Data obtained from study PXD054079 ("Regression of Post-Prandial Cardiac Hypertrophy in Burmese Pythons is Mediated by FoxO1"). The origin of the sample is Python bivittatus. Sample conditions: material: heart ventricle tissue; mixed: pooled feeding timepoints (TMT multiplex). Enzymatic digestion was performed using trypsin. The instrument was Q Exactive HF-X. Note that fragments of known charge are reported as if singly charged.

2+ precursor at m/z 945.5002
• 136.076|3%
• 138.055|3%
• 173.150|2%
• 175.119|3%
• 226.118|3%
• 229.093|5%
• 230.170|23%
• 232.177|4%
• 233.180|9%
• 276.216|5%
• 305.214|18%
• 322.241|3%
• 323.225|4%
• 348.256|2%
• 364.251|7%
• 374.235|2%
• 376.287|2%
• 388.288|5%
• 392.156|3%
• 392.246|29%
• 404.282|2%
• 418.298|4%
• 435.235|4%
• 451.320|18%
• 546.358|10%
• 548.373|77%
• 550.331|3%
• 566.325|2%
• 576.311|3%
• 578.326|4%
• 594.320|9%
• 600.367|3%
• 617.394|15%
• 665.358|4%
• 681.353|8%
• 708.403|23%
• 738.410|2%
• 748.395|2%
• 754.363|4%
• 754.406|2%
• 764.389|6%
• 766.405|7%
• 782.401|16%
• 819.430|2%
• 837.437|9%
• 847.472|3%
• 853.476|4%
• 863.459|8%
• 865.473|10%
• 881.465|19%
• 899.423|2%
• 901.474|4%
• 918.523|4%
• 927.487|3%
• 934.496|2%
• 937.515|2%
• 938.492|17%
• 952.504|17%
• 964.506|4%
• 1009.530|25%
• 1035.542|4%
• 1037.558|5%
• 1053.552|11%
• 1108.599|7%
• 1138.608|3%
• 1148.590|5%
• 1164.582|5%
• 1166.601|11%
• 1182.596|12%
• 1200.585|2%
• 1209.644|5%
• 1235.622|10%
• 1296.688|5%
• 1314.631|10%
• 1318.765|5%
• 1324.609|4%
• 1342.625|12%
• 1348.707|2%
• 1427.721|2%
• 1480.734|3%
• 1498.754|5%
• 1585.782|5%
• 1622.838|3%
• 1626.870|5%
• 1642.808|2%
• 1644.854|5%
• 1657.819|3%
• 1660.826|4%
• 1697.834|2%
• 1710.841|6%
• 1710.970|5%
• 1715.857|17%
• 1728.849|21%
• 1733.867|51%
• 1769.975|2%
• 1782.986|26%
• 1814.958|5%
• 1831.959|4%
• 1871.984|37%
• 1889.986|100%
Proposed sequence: [TMTpro]-SW[Oxidation]STVATEC[Carbamidomethyl]PK[TMTpro]
Probability correct: 0.90
PTMs: a TMTpro tag on the N-terminus, oxidation on W2, carbamidomethylation on C9 and a TMTpro tag on K11; Protein match: Titin (TTN, A0A9F5I8Y1); Organism: Python bivittatus
Ions assigned: 305.214 [tag ion], 364.251 [a1], 392.246 [b1], 451.320 [y1], 548.373 [y2], 566.325 [a2], 576.311 [b2-18], 594.320 [b2], 681.353 [b3], 708.403 [y3], 754.406 [a4], 764.389 [b4-18], 782.401 [b4], 819.430 [y4-18], 853.476 [a5], 863.459 [b5-18], 881.465 [b5], 934.496 [b6-18], 938.492 [y5], 952.504 [b6], 1009.530 [y6], 1035.542 [b7-18], 1053.552 [b7], 1108.599 [y7], 1164.582 [b8-18], 1182.596 [b8], 1209.644 [y8], 1296.688 [y9], 1314.631 [a9], 1324.609 [b9-18], 1342.625 [b9], 1480.734 [y10-18], 1498.754 [y10], 1889.986 [p]